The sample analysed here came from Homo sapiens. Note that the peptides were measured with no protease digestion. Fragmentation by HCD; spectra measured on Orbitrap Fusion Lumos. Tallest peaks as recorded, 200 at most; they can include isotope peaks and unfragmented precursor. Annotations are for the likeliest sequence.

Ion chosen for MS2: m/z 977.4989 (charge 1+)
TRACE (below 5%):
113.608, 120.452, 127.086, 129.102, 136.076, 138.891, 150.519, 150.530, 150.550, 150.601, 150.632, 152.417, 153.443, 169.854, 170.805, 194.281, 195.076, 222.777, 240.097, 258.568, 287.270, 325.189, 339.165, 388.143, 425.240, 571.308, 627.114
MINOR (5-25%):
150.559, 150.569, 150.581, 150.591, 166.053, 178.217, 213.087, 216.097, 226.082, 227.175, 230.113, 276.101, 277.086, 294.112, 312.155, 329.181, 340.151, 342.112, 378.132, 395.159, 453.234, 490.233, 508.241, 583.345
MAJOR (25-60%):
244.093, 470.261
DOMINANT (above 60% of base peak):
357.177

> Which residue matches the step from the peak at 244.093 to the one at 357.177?
The gap amounts to 113.084; the matching residue is leucine or isoleucine (L/I) at residue mass 113.084.

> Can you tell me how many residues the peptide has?
Length: 8 residues.

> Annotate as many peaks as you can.
y(1) at 166.05; y(2) at 294.11; y(3) at 395.16; y(4) at 508.24; b(2) at 244.09; b(3) at 357.18; b(4) at 470.26; b(5) at 583.35; y(2)-CH4SO at 230.11; y(2)-H2O at 276.10; y(4)-H2O at 490.23; b(4)-NH3 at 453.23; a(2) at 216.10; a(3) at 329.18; internal LL at 227.18

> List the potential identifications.
NELLLTQM[Oxidation], almost certain, 99%